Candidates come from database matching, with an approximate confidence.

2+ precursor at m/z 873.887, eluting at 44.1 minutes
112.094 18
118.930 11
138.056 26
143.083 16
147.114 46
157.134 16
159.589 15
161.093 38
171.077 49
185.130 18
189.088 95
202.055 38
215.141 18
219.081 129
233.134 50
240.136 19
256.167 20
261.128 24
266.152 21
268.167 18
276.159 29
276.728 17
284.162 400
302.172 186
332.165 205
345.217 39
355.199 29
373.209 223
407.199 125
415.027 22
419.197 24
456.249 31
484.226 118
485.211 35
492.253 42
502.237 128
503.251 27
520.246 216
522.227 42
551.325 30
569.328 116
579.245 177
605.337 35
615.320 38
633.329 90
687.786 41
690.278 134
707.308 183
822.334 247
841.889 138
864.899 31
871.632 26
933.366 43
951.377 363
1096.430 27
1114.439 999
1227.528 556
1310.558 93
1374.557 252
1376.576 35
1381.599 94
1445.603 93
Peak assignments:
147.114 → y1
276.159 → y2
407.199 → y3
522.227 → y4
579.245 → y5
707.308 → y6
822.334 → y7
951.377 → y8
1114.439 → y9
1227.528 → y10
1374.557 → y11
687.786 → y11^2
1445.603 → y12
189.088 → b2
302.172 → b3
373.209 → b4
520.246 → b5
633.329 → b6
690.278 → y6-NH3
933.366 → y8-H2O
1096.430 → y9-H2O
1310.558 → y11-CH4SO
1381.599 → y12-CH4SO
171.077 → b2-H2O
284.162 → b3-H2O
355.199 → b4-H2O
456.249 → b5-CH4SO
502.237 → b5-H2O
615.320 → b6-H2O
161.093 → a2
345.217 → a4
492.253 → a5
605.337 → a6
841.889 → precursor-CH4SO^2
157.134 → int(LA-CO)
185.130 → int(LA)
215.141 → int(TL)
219.081 → int(AM(ox))
233.134 → int(M(ox)I-CO)
261.128 → int(M(ox)I)
332.165 → int(LAM(ox))
Plausible peptides:
1. STLAM(ox)IYEDQGDMEK [very high, 99%]
Formula: C72H115N17O29S2
Matched intensity: 89%
Backbone bonds with an ion: 13 of 14
Source protein: General transcription factor 3C polypeptide 3 (GTF3C3, Q9Y5Q9)
Position in protein: 187-201
Precursor neutral mass: 1745.759 Da
Order taken from the database: S1-T2

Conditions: Organism(s): Homo sapiens. The experiment used HCD for fragmentation.